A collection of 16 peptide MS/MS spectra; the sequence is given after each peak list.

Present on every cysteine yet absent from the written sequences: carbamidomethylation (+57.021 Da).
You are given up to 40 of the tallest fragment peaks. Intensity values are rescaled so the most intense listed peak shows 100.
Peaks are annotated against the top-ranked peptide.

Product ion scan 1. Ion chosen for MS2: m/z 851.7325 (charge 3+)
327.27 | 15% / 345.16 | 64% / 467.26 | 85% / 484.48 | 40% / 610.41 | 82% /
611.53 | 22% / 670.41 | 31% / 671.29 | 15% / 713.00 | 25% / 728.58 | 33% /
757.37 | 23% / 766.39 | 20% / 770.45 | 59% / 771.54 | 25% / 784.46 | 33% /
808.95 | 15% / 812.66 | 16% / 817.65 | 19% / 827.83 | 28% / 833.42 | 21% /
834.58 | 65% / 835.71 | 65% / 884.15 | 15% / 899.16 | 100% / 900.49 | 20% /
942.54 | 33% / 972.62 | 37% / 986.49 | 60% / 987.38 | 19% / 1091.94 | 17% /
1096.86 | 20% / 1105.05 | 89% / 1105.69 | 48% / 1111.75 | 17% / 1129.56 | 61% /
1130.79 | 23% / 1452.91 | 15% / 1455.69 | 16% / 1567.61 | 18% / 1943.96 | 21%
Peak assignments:
- y3, 345.16
- y6, 610.41
- y7, 770.45
- y9, 986.49
- y13(2+), 713.00
- y17(2+), 899.16
- y18(2+), 942.54
- b7, 670.41
- b8, 757.37
- b12, 1129.56
- b16(2+), 784.46
- b17(2+), 827.83
- b19, 1943.96
- b19(2+), 972.62
- b22(2+), 1105.05
- y3-H2O, 327.27
- y6 iso1, 611.53
- b7 iso1, 671.29
- y7 iso1, 771.54
- y9 iso1, 987.38
Top hit: DLSGPEASPSGMPEVLSECPPAPTK, probability 0.90
Share of listed intensity explained: 59%; Bonds covered: 8 of 24; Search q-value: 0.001

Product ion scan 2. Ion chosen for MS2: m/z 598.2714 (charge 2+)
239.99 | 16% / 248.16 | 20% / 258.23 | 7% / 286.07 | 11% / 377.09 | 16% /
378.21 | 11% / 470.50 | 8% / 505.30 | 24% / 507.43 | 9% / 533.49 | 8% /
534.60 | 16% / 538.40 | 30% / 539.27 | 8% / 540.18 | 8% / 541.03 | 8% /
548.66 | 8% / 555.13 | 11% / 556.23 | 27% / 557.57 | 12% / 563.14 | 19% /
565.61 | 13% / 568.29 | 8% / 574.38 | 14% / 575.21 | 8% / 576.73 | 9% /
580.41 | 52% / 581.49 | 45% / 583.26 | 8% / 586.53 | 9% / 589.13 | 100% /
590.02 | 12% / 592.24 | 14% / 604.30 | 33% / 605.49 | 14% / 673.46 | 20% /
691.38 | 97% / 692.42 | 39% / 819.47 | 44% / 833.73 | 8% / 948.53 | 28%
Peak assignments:
- y5, 507.43
- y6, 604.30
- y7, 691.38
- y8, 819.47
- y9, 948.53
- b2, 248.16
- b3, 377.09
- b4, 505.30
- b5, 592.24
- parent-H2O(2+), 589.13
- y6 iso1, 605.49
- y7 iso1, 692.42
Top hit: SCEKSPGSTSR, probability 0.99
Share of listed intensity explained: 51%; Bonds covered: 5 of 10; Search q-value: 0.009

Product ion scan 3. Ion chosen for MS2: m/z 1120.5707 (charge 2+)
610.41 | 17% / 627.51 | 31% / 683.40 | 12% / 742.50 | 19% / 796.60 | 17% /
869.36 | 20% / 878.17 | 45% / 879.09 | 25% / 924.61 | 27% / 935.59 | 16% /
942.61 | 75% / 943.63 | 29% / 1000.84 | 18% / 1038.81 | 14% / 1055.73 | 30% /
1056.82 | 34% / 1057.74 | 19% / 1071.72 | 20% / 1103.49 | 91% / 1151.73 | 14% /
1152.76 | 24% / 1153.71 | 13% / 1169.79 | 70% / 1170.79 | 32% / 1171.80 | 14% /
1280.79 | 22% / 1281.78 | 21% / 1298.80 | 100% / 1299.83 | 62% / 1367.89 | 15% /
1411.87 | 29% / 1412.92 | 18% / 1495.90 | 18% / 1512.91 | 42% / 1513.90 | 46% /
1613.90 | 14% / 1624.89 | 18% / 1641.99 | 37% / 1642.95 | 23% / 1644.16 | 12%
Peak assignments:
- y5, 627.51
- y6, 742.50
- y9, 1055.73
- y10, 1169.79
- y11, 1298.80
- y12, 1411.87
- y13, 1512.91
- y14, 1641.99
- y15(2+), 878.17
- y16(2+), 935.59
- y18(2+), 1056.82
- b10, 1071.72
- b15, 1613.90
- y5-NH3, 610.41
- y10-H2O, 1151.73
- y10-NH3, 1152.76
- y13-NH3, 1495.90
- y14-NH3, 1624.89
- b13-H2O, 1367.89
- b9-H2O or y8-H2O, 924.61
- y8 or b9, 942.61
- b12-H2O or y11-H2O, 1280.79
- y10-NH3 iso1, 1153.71
- y10 iso1, 1170.79
- y11 iso1, 1299.83
- y12 iso1, 1412.92
- y13 iso1, 1513.90
- y14 iso1, 1642.95
Top hit: AGIEDIETLENLSLDQHSKK, probability 0.99
Share of listed intensity explained: 76%; Bonds covered: 11 of 19; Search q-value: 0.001

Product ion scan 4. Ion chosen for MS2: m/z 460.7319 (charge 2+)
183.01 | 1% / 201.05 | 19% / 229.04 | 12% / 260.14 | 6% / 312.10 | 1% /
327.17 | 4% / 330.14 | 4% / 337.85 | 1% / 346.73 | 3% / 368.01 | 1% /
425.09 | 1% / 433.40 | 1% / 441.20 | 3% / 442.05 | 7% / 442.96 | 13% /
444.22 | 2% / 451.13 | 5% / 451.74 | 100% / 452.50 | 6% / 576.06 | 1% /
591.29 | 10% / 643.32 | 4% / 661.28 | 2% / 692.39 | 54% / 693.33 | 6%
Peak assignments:
- y2, 260.14
- y5, 591.29
- y6, 692.39
- y6(2+), 346.73
- b2, 229.04
- b3, 330.14
- b6, 661.28
- y4-H2O, 444.22
- b3-H2O, 312.10
- b4-H2O, 441.20
- b6-H2O, 643.32
- a2, 201.05
- parent-H2O(2+), 451.74
- y6 iso1, 693.33
Top hit: DLTESDLK, probability 0.90
Share of listed intensity explained: 84%; Bonds covered: 3 of 7; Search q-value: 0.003

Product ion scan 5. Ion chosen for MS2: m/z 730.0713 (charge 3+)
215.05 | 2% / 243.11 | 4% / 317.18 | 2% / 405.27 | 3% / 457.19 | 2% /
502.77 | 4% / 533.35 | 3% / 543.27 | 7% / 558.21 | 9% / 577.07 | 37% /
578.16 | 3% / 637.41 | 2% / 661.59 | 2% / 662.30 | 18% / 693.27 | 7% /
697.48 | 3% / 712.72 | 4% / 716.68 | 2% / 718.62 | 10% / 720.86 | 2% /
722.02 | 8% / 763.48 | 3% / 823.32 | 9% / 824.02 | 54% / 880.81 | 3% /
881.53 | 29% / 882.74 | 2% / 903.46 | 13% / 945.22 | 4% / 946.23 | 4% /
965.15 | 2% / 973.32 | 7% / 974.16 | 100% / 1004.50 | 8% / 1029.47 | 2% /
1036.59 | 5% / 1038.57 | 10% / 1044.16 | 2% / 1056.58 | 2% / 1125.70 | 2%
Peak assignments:
- y10(2+), 577.07
- y12(2+), 662.30
- y13(2+), 718.62
- y15(2+), 823.32
- y17(2+), 945.22
- b2, 243.11
- b5, 543.27
- b10, 1036.59
- b11-H2O(2+), 558.21
Top hit: LEGQDPLLGLPPRVEIEANK, probability 0.90
Share of listed intensity explained: 26%; Bonds covered: 6 of 19; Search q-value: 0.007

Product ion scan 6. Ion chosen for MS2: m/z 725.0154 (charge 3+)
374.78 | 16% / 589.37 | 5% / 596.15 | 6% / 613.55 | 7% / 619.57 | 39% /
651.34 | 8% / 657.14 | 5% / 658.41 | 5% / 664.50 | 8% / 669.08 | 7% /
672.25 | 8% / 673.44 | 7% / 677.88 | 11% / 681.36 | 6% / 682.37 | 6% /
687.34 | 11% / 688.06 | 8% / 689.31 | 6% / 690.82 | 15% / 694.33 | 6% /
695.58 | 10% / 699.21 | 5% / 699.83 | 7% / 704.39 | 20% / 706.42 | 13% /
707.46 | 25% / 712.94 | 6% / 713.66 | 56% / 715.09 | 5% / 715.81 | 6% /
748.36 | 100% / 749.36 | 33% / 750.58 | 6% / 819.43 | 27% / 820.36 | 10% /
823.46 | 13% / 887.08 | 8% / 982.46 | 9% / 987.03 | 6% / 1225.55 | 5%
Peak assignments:
- y6, 651.34
- y7, 748.36
- y7(2+), 374.78
- y8, 819.43
- y9, 982.46
- y17(2+), 887.08
- y19(2+), 987.03
- b14(2+), 713.66
- y12-H2O, 1225.55
- b14-H2O(2+), 704.39
- b13(2+) or y13-H2O(2+), 677.88
- y7 iso1, 749.36
- y8 iso1, 820.36
Top hit: ISAEKSGKESSSYAPSNSTSR, probability 0.90
Share of listed intensity explained: 55%; Bonds covered: 6 of 20; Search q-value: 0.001

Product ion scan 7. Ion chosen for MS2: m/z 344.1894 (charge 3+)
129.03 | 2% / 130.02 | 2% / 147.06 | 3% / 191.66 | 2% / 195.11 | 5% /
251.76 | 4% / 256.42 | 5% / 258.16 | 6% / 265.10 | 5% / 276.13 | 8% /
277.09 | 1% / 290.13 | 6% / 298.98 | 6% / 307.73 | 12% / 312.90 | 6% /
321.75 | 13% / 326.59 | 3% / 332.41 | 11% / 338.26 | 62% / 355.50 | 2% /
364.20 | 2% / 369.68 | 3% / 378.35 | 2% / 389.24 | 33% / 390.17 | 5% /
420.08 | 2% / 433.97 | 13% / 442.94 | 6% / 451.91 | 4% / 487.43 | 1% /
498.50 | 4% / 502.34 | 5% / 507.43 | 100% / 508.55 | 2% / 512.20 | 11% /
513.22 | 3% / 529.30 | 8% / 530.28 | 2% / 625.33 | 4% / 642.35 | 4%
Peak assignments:
- y1, 147.06
- y2, 276.13
- y3, 389.24
- y3(2+), 195.11
- y4, 502.34
- y4(2+), 251.76
- y7(2+), 451.91
- b4, 529.30
- b4(2+), 265.10
- b5, 642.35
- b5(2+), 321.75
- b6(2+), 378.35
- y2-H2O, 258.16
- b4-NH3, 512.20
- b5-NH3, 625.33
- b7-H2O(2+), 433.97
- parent-H2O(3+), 338.26
- y3 iso1, 390.17
- b4-NH3 iso1, 513.22
- b4 iso1, 530.28
Top hit: QRDELIEK, probability 0.98
Share of listed intensity explained: 53%; Bonds covered: 5 of 7; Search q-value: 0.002

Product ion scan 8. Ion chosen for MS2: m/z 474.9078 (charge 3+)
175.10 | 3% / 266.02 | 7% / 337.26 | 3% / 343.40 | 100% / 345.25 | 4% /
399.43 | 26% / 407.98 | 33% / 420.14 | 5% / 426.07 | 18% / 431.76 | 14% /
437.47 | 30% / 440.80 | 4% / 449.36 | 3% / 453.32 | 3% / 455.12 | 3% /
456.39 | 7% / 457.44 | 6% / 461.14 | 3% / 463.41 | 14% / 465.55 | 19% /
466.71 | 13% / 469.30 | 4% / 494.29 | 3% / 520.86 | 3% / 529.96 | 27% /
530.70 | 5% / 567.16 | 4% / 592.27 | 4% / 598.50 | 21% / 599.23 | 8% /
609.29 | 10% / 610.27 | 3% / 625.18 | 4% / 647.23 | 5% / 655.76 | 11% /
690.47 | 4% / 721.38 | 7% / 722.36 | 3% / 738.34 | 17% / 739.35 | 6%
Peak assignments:
- y1, 175.10
- y5(2+), 343.40
- y6(2+), 407.98
- y7(2+), 465.55
- y8(2+), 529.96
- y9(2+), 598.50
- y10(2+), 655.76
- y10(3+), 437.47
- b4, 494.29
- b5, 609.29
- b6, 738.34
- b7(2+), 426.07
- a3, 337.26
- b5 iso1, 610.27
- b6 iso1, 739.35
Top hit: (+42.01)-ANHEDEIRQLR, probability 0.99
Share of listed intensity explained: 65%; Bonds covered: 8 of 10; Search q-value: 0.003

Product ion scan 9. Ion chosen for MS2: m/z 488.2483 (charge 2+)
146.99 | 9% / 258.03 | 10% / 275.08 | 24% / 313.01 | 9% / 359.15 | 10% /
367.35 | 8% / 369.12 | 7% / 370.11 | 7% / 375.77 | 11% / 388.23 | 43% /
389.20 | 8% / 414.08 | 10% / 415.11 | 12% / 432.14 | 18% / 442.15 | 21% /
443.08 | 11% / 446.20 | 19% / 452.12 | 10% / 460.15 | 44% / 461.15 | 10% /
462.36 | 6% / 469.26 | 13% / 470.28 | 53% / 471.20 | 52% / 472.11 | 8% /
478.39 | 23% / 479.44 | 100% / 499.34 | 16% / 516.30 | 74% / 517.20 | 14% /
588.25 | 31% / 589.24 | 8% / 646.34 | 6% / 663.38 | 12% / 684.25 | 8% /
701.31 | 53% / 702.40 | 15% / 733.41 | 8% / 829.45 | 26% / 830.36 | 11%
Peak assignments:
- y1, 146.99
- y2, 275.08
- y3, 388.23
- y4, 516.30
- y5, 663.38
- y6(2+), 375.77
- b3, 313.01
- b4, 460.15
- b5, 588.25
- b6, 701.31
- b7, 829.45
- y5-NH3, 646.34
- y6-NH3, 733.41
- b4-H2O, 442.15
- b6-NH3, 684.25
- a4, 432.14
- parent-H2O(2+), 479.44
- y3 iso1, 389.20
- b4 iso1, 461.15
- y4 iso1, 517.20
- b5 iso1, 589.24
- b6 iso1, 702.40
- b7 iso1, 830.36
Top hit: (-17.03)-QNSFQLQK, probability 0.99
Share of listed intensity explained: 67%; Bonds covered: 6 of 7; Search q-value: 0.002

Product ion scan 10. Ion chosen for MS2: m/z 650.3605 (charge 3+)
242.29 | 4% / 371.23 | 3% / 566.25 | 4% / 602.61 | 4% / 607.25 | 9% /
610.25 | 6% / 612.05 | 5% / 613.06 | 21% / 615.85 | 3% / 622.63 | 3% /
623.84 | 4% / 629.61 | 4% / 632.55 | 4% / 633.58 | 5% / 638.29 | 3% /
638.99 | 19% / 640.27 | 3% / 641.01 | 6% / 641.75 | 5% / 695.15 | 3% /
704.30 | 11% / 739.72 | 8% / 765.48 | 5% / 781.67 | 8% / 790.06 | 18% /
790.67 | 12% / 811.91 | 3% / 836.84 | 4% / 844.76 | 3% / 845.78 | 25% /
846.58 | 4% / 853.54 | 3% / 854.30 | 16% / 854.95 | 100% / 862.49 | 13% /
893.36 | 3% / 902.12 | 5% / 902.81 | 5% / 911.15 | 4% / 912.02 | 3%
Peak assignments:
- y11(2+), 622.63
- y12(2+), 704.30
- y13(2+), 739.72
- y14(2+), 790.06
- y15(2+), 854.95
- y16(3+), 613.06
- b2, 242.29
- b3, 371.23
- b10(2+), 602.61
- b15(2+), 844.76
- b16(2+), 902.12
- y15-H2O(2+), 845.78
Top hit: LKETAYIVERPSTAKDK, probability 0.99
Share of listed intensity explained: 55%; Bonds covered: 9 of 16; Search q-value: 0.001

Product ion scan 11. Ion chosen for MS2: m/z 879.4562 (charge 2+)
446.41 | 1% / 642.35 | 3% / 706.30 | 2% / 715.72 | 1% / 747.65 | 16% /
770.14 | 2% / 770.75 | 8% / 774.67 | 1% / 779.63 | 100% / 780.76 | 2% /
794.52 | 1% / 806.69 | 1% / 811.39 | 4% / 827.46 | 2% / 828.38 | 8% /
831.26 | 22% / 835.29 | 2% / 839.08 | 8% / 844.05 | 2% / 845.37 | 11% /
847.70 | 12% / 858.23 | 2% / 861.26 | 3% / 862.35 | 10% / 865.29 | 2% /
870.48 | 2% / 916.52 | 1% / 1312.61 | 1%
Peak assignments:
- y6, 642.35
- y15(2+), 779.63
- b13, 1312.61
Top hit: VTPPSSM(+15.99)GSQKPVAEVK, probability 0.90
Share of listed intensity explained: 45%; Bonds covered: 3 of 16; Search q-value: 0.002

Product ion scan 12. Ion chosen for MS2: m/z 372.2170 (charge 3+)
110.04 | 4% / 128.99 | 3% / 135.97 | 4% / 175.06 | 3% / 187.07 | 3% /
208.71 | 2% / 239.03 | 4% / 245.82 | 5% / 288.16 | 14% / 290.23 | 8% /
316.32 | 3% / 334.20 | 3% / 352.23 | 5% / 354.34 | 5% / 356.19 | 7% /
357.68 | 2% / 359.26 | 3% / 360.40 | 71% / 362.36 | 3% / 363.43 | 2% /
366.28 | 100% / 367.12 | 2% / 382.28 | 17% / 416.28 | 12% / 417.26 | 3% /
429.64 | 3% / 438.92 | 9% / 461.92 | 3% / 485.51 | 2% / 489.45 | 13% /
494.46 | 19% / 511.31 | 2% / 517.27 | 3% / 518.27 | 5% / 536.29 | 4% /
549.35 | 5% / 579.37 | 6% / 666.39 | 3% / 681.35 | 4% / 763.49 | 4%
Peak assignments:
- y1, 175.06
- y2, 288.16
- y3, 416.28
- y3(2+), 208.71
- y4, 579.37
- y4(2+), 290.23
- y5, 666.39
- y6, 763.49
- y6(2+), 382.28
- y7(2+), 438.92
- y8(2+), 489.45
- b2, 239.03
- b3, 352.23
- b5, 536.29
- b5-H2O, 518.27
- b6-H2O, 681.35
- parent-H2O(3+), 366.28
- y3 iso1, 417.26
Top hit: HTLPSYKIR, probability 0.99
Share of listed intensity explained: 58%; Bonds covered: 8 of 8; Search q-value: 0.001

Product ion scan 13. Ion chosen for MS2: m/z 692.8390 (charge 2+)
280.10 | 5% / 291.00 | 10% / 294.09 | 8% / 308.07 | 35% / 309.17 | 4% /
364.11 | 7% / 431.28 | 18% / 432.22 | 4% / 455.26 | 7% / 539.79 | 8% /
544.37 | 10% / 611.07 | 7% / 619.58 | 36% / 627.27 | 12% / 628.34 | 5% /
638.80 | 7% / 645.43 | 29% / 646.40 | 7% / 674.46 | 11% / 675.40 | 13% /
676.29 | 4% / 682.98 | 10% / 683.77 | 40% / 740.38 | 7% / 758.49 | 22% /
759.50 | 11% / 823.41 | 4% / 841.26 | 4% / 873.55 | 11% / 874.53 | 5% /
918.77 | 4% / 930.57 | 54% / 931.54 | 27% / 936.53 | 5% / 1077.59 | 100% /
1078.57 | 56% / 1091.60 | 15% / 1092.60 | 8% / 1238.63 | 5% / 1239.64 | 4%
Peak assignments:
- y2, 294.09
- y3, 431.28
- y4, 544.37
- y5, 645.43
- y6, 758.49
- y7, 873.55
- y8, 930.57
- y9, 1077.59
- y10(2+), 619.58
- b2, 308.07
- b3, 455.26
- b5, 627.27
- b6, 740.38
- b7, 841.26
- b9, 1091.60
- b10, 1238.63
- b7-H2O, 823.41
- b8-H2O, 936.53
- a2, 280.10
- parent-H2O(2+), 683.77
- y3 iso1, 432.22
- y5 iso1, 646.40
- y6 iso1, 759.50
- y7 iso1, 874.53
- y8 iso1, 931.54
- y9 iso1, 1078.57
- b9 iso1, 1092.60
- b10 iso1, 1239.64
Top hit: FCFGDITIHFK, probability 0.99
Share of listed intensity explained: 86%; Bonds covered: 10 of 10; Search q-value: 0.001

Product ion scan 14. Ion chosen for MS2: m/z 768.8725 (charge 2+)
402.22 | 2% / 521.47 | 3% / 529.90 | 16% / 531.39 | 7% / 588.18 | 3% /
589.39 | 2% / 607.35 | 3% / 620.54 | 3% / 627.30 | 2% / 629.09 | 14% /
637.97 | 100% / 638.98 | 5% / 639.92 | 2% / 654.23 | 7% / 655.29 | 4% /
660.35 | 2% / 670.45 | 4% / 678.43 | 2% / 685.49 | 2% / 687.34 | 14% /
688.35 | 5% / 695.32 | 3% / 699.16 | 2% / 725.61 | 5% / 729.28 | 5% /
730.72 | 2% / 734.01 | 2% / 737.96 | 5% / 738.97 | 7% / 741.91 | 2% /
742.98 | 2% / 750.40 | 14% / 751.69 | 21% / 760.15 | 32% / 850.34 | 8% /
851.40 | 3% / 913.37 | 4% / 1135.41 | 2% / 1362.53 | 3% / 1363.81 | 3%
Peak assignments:
- y3, 402.22
- y4, 531.39
- y5, 687.34
- y9(2+), 529.90
- y11(2+), 637.97
- y12(2+), 695.32
- b5, 607.35
- b6, 678.43
- b8, 850.34
- b10, 1135.41
- b12, 1362.53
- y5-NH3, 670.45
- y8-NH3, 913.37
- y11-H2O(2+), 629.09
- b6-H2O, 660.35
- parent-H2O(2+), 760.15
- y5 iso1, 688.35
- b8 iso1, 851.40
Top hit: FDSEKAGDREVQR, probability 0.99
Share of listed intensity explained: 68%; Bonds covered: 9 of 12; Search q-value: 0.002

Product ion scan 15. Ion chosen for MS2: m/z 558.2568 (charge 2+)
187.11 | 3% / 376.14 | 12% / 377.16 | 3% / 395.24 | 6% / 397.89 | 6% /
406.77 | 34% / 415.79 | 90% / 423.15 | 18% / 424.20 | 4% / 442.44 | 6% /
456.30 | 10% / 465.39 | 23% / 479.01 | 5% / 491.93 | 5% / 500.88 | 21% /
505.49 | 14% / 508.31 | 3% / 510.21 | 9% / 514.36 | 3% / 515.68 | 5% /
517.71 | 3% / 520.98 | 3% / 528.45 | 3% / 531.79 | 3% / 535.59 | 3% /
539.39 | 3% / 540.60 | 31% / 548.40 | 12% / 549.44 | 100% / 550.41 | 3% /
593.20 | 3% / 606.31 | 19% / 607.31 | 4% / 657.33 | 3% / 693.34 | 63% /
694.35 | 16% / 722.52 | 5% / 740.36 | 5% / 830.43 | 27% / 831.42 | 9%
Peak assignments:
- y4, 376.14
- y6, 606.31
- y7, 693.34
- y8, 830.43
- y8(2+), 415.79
- y9(2+), 465.39
- y10(2+), 500.88
- b2, 187.11
- b4, 423.15
- b5, 510.21
- b7, 740.36
- y8-H2O(2+), 406.77
- y9-H2O(2+), 456.30
- b6-H2O, 593.20
- a4, 395.24
- parent-H2O(2+), 549.44
- y4 iso1, 377.16
- b4 iso1, 424.20
- y6 iso1, 607.31
- y7 iso1, 694.35
- y8 iso1, 831.42
Top hit: DAVHSTEGSGR, probability 0.99
Share of listed intensity explained: 80%; Bonds covered: 6 of 10; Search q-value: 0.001

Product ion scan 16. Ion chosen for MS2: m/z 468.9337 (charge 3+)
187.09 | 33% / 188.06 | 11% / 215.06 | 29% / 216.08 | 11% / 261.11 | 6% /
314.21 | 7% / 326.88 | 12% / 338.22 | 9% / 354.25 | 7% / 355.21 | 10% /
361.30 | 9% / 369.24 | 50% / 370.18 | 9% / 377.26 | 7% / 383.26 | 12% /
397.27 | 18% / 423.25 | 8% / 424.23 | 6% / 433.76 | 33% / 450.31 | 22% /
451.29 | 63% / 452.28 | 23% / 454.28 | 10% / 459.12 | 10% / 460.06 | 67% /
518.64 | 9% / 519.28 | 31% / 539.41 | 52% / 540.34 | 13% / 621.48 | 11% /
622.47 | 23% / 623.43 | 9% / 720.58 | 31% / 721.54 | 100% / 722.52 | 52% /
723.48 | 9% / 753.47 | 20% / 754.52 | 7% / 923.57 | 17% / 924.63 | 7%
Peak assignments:
- y3, 369.24
- y5, 539.41
- y6(2+), 326.88
- y7(2+), 383.26
- b7, 753.47
- b7(2+), 377.26
- b8(2+), 433.76
- b9, 923.57
- b10(2+), 519.28
- a2 or b4(2+), 215.06
- y3 iso1, 370.18
- y5 iso1, 540.34
- b7 iso1, 754.52
- b9 iso1, 924.63
Top hit: LEGQDPLLGLPPR, probability 0.90
Share of listed intensity explained: 34%; Bonds covered: 5 of 12; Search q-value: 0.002

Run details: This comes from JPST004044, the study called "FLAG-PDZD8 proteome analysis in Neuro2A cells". Origin (species): Mus musculus. Digestion enzyme: trypsin. Recorded on LTQ Orbitrap. Fragment m/z values are accurate only to about 0.5.